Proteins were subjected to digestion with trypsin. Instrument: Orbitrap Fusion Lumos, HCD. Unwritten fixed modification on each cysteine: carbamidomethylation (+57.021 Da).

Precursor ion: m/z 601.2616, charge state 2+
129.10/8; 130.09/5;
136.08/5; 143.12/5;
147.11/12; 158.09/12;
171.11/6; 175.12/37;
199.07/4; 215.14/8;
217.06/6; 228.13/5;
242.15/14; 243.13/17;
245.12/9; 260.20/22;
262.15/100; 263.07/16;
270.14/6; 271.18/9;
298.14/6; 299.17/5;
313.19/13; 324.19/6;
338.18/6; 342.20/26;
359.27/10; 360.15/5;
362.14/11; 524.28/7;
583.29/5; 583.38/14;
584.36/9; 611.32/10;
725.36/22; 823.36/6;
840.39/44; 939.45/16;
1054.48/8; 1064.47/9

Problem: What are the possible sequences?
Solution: M[Oxidation]DVDNSSVYR
P(correct): 99%
Other possibilities: none

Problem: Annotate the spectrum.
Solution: 136.08 [imm(Y)] | 158.09 [y1-NH3+] | 175.12 [y1+] | 199.07 [b2-CH4SO+] | 263.07 [b2+] | 298.14 [b3-CH4SO+] | 338.18 [y2+] | 362.14 [b3+] | 524.28 [y4+] | 611.32 [y5+] | 725.36 [y6+] | 823.36 [y7-NH3+] | 840.39 [y7+] | 939.45 [y8+] | 1054.48 [y9+]

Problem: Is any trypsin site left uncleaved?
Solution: The peptide contains none.